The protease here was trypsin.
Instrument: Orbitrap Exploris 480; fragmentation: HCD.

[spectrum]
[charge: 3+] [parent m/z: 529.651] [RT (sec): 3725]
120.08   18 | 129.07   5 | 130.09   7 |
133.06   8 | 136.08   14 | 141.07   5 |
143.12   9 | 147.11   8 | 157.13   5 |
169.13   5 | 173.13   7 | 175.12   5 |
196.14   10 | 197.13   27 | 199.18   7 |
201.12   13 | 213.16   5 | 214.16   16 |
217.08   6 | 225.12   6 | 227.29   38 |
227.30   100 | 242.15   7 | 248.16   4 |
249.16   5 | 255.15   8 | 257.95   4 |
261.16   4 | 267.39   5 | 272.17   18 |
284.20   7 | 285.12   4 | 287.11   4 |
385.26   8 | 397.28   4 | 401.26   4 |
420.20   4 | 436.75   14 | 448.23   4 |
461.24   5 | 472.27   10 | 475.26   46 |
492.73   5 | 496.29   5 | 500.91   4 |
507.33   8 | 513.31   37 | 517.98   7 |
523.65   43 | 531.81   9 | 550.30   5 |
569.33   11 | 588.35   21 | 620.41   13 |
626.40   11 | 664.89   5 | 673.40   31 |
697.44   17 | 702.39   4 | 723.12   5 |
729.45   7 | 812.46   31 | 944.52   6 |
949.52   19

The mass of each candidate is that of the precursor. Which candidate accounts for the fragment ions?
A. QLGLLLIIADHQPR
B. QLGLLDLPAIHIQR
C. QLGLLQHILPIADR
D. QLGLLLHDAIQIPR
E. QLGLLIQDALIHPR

QLGLLLHDAIQIPR, choice D. Looking at matched b and y ions, we get 8 for A, 5 for B, 5 for C, 13 for D and 8 for E.

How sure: confident, 99%
Peak identities:
m/z 175.12: y1
m/z 214.16: a2
m/z 225.12: b2-NH3
m/z 242.15: b2
m/z 255.15: y2-NH3
m/z 272.17: y2
m/z 284.20: internal-LGL
m/z 385.26: y3
m/z 397.28: internal-LGLL
m/z 436.75: b8-H2O++
m/z 472.27: b9-H2O++
m/z 475.26: y8++
m/z 496.29: y4-NH3
m/z 507.33: b5-H2O
m/z 513.31: y4
m/z 523.65: precursor-H2O+++
m/z 531.81: y9++
m/z 588.35: y10++
m/z 620.41: b6-H2O
m/z 626.40: y5
m/z 664.89: y12-NH3++
m/z 673.40: y12++
m/z 697.44: y6
m/z 812.46: y7
m/z 944.52: b9-NH3
m/z 949.52: y8